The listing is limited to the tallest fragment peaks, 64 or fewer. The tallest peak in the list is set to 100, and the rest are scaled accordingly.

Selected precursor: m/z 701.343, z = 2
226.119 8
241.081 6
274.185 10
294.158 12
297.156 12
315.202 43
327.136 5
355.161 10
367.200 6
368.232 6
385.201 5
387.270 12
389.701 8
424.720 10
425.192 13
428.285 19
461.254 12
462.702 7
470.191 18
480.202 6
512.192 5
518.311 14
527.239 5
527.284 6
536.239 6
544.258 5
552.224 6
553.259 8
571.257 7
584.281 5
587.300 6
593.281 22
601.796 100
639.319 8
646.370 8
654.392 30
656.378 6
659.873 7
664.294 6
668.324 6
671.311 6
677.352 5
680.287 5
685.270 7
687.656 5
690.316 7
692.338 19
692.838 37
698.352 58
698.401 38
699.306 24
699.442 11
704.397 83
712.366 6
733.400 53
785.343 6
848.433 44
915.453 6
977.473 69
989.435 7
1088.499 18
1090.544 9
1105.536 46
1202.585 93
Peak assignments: y2 274.19, y3 387.27, y4 518.31, y5 646.37, y6 733.40, y6²⁺ 367.20, y7 848.43, y7²⁺ 424.72, y8 977.47, y9 1105.54, y9²⁺ 553.26, y10 1202.59, y10²⁺ 601.80, b3 297.16, y9-NH3 1088.50, y9-H2O²⁺ 544.26, y10-NH3²⁺ 593.28, b5-H2O 536.24, p-H2O²⁺ 692.34, p-NH3²⁺ 692.84, internal-PQ 226.12, internal-PQE 355.16, internal-PQED 470.19
Proposed peptide: QAPQEDSQMLVR - 0.50; or QAPQEDSQMIVR - 0.50
These differ only by I and L, which have the same mass.
Observed mass: 1400.671 Da

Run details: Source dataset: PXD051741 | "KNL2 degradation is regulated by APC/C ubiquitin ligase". Species: Arabidopsis thaliana. The sample: extract: IgG bead affinity purification, in-gel tryptic digest. The protease used was trypsin. Measurements were performed with maXis as the instrument.